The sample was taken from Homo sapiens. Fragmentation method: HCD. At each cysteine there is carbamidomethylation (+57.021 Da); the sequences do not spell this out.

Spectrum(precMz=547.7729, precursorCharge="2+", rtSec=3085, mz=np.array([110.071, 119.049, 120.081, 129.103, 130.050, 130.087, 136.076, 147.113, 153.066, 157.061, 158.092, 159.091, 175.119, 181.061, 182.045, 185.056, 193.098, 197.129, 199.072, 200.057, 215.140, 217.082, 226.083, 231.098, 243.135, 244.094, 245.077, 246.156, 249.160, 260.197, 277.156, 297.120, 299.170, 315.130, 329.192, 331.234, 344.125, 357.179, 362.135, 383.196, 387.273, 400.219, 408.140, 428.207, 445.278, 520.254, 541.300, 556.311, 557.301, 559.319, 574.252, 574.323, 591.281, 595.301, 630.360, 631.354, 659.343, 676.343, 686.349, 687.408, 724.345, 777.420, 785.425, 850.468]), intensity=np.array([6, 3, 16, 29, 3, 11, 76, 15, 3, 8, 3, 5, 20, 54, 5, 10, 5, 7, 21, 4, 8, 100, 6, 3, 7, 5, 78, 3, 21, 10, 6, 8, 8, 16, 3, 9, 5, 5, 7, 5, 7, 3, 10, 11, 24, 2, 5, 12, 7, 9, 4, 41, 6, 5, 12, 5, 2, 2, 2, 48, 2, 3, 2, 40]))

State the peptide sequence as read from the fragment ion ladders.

Charge 2+ and m/z 547.7729 put the neutral mass of the precursor at 1093.531 Da.

y ions, from the C-terminus, starting at water plus a proton (19.018):
y1 147.113: +128.095 = K
y2 260.197: +113.084 = L/I
y3 331.234: +71.037 = A
y4 445.278: +114.044 = N
y5 574.323: +129.045 = E
y6 687.408: +113.085 = L/I
y7 850.468: +163.060 = Y
Intact peptide (MH+) less the final y ion: 244.07 = a gap that could be D + E, or M(+15.99) + P

b ions in order from the N-terminus, measured from a proton (1.007):
b2 245.077: +244.070 = a gap that could be D + E, or M(+15.99) + P
b3 408.140: +163.063 = Y

These steps get as far as [244.070 Da]YLENALK, leaving the gaps open. I and L are not distinguished.

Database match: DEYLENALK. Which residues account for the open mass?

244.070: DE, 244.070 by calculation
Peptide mass: 1093.529 Da (calculated).

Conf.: very high
Peak labels: 147.113: y1; 260.197: y2; 331.234: y3; 445.278: y4; 574.323: y5; 687.408: y6; 850.468: y7; 245.077: b2; 408.140: b3; 129.103: y1-H2O; 130.087: y1-NH3; 556.311: y5-H2O; 217.082: a2; 215.140: int. LE-CO; 226.083: int. EN-H2O; 243.135: int. LE; 244.094: int. EN; 249.160: int. YL-CO; 277.156: int. YL; 297.120: int. ENA-H2O; 299.170: int. NAL; 315.130: int. ENA; 357.179: int. LEN; 136.076: imm Y